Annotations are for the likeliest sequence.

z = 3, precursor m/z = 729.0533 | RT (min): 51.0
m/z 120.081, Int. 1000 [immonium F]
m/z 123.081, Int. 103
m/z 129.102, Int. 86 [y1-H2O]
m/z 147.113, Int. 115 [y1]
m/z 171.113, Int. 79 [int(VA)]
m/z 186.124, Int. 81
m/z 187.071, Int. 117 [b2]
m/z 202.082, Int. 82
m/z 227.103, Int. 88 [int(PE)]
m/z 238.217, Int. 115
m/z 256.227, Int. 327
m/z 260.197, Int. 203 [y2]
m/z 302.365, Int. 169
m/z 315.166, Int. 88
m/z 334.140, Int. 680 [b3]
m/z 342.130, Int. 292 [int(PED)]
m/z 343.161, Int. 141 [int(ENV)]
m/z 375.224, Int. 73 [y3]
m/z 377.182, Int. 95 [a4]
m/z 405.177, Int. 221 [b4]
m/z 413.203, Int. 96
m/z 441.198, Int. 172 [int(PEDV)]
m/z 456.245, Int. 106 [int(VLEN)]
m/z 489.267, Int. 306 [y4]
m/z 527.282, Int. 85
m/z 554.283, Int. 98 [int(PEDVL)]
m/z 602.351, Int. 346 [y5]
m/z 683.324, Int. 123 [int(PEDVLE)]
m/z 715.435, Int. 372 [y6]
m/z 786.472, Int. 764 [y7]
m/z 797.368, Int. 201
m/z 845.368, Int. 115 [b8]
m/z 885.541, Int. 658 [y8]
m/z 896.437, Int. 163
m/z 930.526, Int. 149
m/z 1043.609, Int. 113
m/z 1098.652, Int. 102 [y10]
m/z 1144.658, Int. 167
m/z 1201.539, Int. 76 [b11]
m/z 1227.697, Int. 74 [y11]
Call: ADFAPEDVLENVVALINDLK
Match confidence: 0.99
Modifications: none
Monoisotopic mass: 2184.1314 Da
Error: +3.0 ppm
Share of listed intensity explained: 77%
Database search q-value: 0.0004
Species: Legionella pneumophila
Neutral mass: 2184.138 Da
Order not fixed by the main ion series: A1-D2, P5-V8

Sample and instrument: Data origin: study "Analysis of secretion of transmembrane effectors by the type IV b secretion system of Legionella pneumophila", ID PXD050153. This sample is of Legionella pneumophila origin. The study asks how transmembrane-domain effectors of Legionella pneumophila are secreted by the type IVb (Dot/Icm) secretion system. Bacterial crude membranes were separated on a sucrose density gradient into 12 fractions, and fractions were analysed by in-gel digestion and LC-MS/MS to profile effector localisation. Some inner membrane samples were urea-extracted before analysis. Peptides were generated by digestion with trypsin. How were the spectra acquired? On Q Exactive, using HCD.